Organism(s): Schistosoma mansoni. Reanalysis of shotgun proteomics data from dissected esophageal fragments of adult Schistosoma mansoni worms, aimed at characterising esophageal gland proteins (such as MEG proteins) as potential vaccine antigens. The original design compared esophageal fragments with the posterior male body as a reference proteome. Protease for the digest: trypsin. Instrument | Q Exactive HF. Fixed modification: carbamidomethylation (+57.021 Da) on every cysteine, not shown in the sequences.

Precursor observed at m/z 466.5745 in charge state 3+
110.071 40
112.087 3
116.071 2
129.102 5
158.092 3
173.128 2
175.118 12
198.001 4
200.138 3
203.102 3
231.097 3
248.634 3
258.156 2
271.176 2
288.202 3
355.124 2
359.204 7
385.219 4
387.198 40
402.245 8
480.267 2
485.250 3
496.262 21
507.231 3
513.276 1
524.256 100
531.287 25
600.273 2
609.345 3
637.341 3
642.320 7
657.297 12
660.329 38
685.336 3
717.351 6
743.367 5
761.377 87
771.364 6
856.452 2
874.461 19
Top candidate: RTEHLTEENLR, confident, 99%
Formula: C57H96N20O21; Monoisotopic mass: 1396.7059 Da; Precursor mass error: -3.0 ppm; Intensity explained: 89%; Backbone bonds with an ion: 9 of 10; Source protein: ANK_REP_REGION domain-containing protein (A0A3Q0KJ74); Protein positions: 301-311; Protein's organism: Schistosoma mansoni; Measured neutral mass: 1396.702 Da; Order not fixed by the main ion series: R1-T2
Peak identities:
110.071: immonium H
112.087: immonium R-NH3
158.092: y1-NH3
175.118: y1
203.102: internal-TE-CO
231.097: internal-TE
258.156: b2
271.176: y2-NH3
288.202: y2
359.204: a3
385.219: y3-NH3
387.198: b3
402.245: y3
496.262: a4
507.231: b4-NH3
513.276: y4-H2O
524.256: b4
531.287: y4
609.345: a5
637.341: b5
642.320: y5-H2O
660.329: y5
743.367: y6-H2O
761.377: y6
856.452: y7-H2O
874.461: y7